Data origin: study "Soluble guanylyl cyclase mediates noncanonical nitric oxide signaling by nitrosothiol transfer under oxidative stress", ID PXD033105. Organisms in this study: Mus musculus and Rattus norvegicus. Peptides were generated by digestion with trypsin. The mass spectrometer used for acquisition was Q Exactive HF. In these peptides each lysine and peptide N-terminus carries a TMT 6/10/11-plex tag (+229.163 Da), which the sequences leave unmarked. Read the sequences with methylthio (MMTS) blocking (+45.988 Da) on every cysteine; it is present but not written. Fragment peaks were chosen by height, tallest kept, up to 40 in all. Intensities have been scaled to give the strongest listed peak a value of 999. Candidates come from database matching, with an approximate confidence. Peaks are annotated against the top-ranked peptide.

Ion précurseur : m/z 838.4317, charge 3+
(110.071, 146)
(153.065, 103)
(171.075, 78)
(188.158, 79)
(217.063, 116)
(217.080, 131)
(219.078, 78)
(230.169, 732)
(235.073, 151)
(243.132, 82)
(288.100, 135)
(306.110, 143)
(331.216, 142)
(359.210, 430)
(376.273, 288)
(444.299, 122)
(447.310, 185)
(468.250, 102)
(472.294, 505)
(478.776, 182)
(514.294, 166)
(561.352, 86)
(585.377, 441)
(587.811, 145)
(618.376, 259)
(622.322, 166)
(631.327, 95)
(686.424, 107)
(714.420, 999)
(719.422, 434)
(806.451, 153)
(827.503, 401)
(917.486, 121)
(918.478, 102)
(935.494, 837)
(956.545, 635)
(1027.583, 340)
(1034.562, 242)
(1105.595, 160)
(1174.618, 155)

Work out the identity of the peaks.
y1 +K = 376.273, y2 +A = 447.310, y3 +N = 561.352, y4 +G = 618.376, y5 +T = 719.422, y6 +S = 806.451, y7 +E = 935.494, y7^2 = 468.250, y8 +V = 1034.562, y9 +A = 1105.595, b1 +E = 359.210, b2 +L = 472.294, b3 +L = 585.377, b4 +E = 714.420, b5 +L = 827.503, b6 +E = 956.545, b7 +A = 1027.583, b8 +M[Oxidation] = 1174.618, y7-H2O = 917.486, a1 = 331.216, a2 = 444.299, a4 = 686.424, M[Oxidation]S-H2O internal = 217.063, ES internal = 217.080, AM[Oxidation] internal = 219.078, M[Oxidation]S internal = 235.073, LE internal = 243.132, AM[Oxidation]S-H2O internal = 288.100, AM[Oxidation]S internal = 306.110, whole tag = 230.169

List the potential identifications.
- ELLELEAM[Oxidation]SM[Oxidation]AVESTGNAK - secure, 99%